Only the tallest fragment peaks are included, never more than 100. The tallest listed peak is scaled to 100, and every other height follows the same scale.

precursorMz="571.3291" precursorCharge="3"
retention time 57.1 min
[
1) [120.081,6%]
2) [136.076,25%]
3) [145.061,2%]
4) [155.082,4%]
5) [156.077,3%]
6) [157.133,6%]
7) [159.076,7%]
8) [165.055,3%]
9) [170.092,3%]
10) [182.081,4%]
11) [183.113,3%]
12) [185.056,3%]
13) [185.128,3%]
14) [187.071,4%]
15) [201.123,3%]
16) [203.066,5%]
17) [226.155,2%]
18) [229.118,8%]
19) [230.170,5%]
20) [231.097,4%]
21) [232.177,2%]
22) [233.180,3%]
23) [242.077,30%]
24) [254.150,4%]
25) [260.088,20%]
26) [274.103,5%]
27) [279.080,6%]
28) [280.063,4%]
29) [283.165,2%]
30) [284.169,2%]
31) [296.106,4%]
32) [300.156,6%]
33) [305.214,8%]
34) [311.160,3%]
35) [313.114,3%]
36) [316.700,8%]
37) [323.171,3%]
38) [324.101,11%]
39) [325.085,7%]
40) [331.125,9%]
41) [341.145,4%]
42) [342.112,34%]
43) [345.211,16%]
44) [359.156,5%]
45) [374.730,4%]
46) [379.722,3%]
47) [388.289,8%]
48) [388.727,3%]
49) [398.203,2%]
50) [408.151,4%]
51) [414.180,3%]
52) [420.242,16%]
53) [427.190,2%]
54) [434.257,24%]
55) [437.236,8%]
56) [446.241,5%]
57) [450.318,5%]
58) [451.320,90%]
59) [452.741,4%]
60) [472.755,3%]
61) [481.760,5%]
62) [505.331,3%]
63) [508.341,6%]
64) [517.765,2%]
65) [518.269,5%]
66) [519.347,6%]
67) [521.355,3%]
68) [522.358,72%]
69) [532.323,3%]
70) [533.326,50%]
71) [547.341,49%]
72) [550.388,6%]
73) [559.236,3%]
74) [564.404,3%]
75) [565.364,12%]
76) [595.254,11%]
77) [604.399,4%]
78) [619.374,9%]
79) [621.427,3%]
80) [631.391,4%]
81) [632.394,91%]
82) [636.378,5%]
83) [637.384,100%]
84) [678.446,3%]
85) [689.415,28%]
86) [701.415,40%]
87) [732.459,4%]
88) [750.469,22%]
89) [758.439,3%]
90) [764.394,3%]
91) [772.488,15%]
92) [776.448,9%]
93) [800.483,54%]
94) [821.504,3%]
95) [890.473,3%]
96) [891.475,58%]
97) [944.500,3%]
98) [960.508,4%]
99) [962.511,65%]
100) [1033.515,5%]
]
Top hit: [TMTpro]-DLVGSDALDAK[TMTpro] [confident]
Modifications: a TMTpro tag on the N-terminus and a TMTpro tag on K11 | Molecular formula: C62[13C]14H128N14[15N]4O25 | Calculated monoisotopic mass: 1710.9649 Da | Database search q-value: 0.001 | Neutral mass: 1710.965 Da | Stretches of unproven order: none
Fragment assignments: 451.320 y1, 522.358 y2, 637.384 y3, 750.469 y4, 821.504 y5, 420.242 b1, 533.326 b2, 632.394 b3, 689.415 b4, 776.448 b5, 891.475 b6, 962.511 b7, 619.374 y3-H2O, 732.459 y4-H2O, 758.439 b5-H2O, 944.500 b7-H2O, 505.331 a2, 604.399 a3, 145.061 internal GS, 157.133 internal AL-CO, 159.076 internal DA-CO, 185.056 internal SD-H2O, 185.128 internal AL, 187.071 internal DA, 201.123 internal LD-CO, 203.066 internal SD, 229.118 internal LD, 242.077 internal GSD-H2O, 260.088 internal GSD, 274.103 internal SDA, 300.156 internal DAL, 331.125 internal GSDA, 359.156 internal VGSD, 305.214 whole tag

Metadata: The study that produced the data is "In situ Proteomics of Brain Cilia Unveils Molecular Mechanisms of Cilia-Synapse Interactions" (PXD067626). In terms of species, the sample is from Mus musculus. Sample details: extract: streptavidin-enriched biotinylated proteins; fraction: fraction 4. Proteins were digested with trypsin. The technique used to fragment the peptides was HCD.